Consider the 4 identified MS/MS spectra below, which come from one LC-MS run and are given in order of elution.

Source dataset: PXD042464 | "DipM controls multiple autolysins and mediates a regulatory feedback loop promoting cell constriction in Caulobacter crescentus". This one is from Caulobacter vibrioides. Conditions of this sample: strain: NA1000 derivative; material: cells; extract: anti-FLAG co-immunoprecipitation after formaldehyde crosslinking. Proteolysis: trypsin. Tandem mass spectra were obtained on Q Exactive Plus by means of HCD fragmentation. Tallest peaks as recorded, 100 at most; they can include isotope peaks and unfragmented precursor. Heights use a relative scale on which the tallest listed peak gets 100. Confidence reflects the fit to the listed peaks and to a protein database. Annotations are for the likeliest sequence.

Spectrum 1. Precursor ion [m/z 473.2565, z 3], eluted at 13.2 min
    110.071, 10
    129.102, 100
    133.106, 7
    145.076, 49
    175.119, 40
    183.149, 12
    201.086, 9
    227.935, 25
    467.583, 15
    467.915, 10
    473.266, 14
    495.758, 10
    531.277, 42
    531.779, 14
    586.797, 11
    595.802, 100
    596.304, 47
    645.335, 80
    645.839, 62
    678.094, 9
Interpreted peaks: y1 +R 175.119, y8^2 495.758, y9^2 +A 531.277, y10^2 +E 595.802, y11^2 +V 645.335, y10-H2O^2 586.797, p-NH3^3 467.583, int. EA 201.086, p-NH3^3 isotope 467.915, y9^2 isotope 531.779, y10^2 isotope 596.304, y11^2 isotope 645.839
Candidate: KVEAAEQVMTRR (90%)
PTMs: none; Monoisotopic mass: 1416.7507 Da; Precursor error: -2.2 ppm; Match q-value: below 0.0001

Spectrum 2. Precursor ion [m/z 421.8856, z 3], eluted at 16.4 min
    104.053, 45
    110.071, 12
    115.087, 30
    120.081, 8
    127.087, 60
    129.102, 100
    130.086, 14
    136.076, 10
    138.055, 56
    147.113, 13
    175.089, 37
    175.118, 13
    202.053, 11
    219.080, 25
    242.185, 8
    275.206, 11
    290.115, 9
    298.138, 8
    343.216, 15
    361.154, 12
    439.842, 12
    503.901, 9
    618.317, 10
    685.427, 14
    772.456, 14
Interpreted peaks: y1 +K 147.113, y2 +K 275.206, y6 685.427, y6^2 343.216, y7 +S 772.456, b2 +AM[Oxidation] 219.080, b3 +A 290.115, b4 +A 361.154, y1-H2O 129.102, y1-NH3 130.086, int. PAE 298.138, M immonium 104.053
Candidate: AM[Oxidation]AAMSPAELKK (99%)
PTMs: oxidation on M2; Monoisotopic mass: 1262.6363 Da; Precursor error: -1.0 ppm; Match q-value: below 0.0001

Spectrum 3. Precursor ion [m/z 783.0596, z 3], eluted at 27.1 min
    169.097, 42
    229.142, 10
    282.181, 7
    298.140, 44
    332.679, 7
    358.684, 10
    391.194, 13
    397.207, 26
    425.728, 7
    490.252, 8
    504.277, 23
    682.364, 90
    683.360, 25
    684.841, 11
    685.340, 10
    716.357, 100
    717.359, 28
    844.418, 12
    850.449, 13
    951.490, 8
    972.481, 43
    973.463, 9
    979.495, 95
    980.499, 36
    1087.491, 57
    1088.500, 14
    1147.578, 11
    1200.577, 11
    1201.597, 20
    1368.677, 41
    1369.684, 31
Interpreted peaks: y3 +ERS 391.194, y4 +I 504.277, y6 +PD 716.357, y6^2 358.684, y7 +Q 844.418, y9 +GA 972.481, y10 +D 1087.491, y11 +L 1200.577, y13 +PA 1368.677, y13^2 684.841, b7 682.364, b9 +PA 850.449, b9^2 425.728, b10 +E 979.495, b10^2 490.252, b12 +PA 1147.578, b7-H2O^2 332.679, int. PA 169.097, int. PAL 282.181, int. PAE 298.140, int. PALD 397.207, y13^2 isotope 685.340, y6 isotope 717.359, b10 isotope 980.499, y10 isotope 1088.500, y13 isotope 1369.684
Candidate: VRGGPSQPAEPALDGAQPDIERS (90%)
PTMs: none; Monoisotopic mass: 2346.1564 Da; Precursor error: +0.2 ppm; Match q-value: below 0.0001

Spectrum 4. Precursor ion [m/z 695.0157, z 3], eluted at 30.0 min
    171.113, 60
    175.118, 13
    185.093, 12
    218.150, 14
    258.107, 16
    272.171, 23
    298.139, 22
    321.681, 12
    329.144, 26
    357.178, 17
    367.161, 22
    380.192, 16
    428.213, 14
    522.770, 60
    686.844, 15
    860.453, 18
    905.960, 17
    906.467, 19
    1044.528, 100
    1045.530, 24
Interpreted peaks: y2 +AK 218.150, y8 860.453, y10 +PS 1044.528, y10^2 522.770, b2 +VA 171.113, b4 +AD 357.178, b5 +A 428.213, int. PS 185.093, int. AAD 258.107, int. PAE 298.139, int. NDV 329.144, y10 isotope 1045.530
Candidate: VAADAPAESLNPSNTNDVVAK (90%)
PTMs: none; Monoisotopic mass: 2082.0229 Da; Precursor error: +1.1 ppm; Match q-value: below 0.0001